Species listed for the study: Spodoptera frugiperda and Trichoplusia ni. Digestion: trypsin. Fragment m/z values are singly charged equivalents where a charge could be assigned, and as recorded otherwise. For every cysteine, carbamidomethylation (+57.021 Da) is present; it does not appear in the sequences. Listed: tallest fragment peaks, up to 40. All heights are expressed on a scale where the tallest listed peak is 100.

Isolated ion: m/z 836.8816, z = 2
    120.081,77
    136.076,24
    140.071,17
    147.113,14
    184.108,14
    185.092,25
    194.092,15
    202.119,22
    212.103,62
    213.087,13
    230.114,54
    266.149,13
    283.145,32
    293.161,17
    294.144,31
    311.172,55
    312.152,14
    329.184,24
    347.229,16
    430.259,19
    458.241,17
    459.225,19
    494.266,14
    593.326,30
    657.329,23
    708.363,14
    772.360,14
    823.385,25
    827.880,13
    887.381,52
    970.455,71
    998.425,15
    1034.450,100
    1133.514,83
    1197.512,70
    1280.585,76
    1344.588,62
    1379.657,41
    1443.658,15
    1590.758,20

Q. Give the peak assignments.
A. 1034.450 [y8], 1133.514 [y9-64], 120.081 [F immonium], 1280.585 [y10-64], 970.455 [y8-64], 1197.512 [y9], 1344.588 [y10], 212.103 [b2-18], 311.172 [b3-18], 230.114 [b2], 887.381 [y7], 1379.657 [y11-64], 823.385 [y7-64], 136.076 [Y immonium], 329.184 [b3], 657.329 [y5], 202.119 [a2], 459.225 [b4-17], 458.241 [b4-18], 347.229 [y3], 1443.658 [y11], 998.425 [b8-18], 494.266 [y4], 772.360 [y6], 147.113 [y1], 708.363 [y6-64], 312.152 [b3-17], 827.880 [precursor-18^2], 213.087 [b2-17]

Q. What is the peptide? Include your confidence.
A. QTVFYFDDYM[Oxidation]TVK
Posterior probability: 0.99
Competing matches: none close

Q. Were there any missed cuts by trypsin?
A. Zero missed sites.

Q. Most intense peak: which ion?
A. The signal at m/z 1034.450 corresponds to y8, namely the last 8 residues (FDDYMTVK), charge 1+.